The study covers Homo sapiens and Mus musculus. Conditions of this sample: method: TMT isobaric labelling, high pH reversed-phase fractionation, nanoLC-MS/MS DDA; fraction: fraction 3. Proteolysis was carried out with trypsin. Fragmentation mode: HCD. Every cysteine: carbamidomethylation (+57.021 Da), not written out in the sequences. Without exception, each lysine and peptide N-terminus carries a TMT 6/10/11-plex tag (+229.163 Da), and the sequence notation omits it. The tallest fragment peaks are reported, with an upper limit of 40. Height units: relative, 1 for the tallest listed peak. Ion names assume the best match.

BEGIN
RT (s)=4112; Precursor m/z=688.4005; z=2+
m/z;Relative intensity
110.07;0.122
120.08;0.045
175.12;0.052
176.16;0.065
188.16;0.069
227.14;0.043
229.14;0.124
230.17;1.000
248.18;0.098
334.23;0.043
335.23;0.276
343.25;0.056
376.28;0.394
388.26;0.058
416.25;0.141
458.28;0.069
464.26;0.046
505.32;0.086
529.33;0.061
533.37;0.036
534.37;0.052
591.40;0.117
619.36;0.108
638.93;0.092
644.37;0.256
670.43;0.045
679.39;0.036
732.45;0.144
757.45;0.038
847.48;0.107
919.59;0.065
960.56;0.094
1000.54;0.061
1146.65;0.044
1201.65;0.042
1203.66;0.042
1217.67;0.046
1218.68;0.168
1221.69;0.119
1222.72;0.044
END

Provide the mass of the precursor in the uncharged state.
Using (m/z − 1.00728) × 2, the mass is 1374.786 Da.

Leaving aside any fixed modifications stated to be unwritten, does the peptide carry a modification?
The answer is no.

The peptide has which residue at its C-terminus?
The residue is lysine (K).

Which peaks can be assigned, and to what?
376.28 (y1+ +K), 505.32 (y2+ +E), 619.36 (y3+ +N), 732.45 (y4+ +I), 847.48 (y5+ +D), 960.56 (y6+ +L), 416.25 (b1+ +W), 529.33 (b2+ +L), 644.37 (b3+ +D), 757.45 (b4+ +I), 1000.54 (b6+ +NE), 388.26 (a1+), 230.17 (whole tag)

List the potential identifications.
WLDINEK
Match probability: 0.99

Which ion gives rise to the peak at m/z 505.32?
mz=505.32; ion=y2+; description=the last 2 residues (EK), charge 1+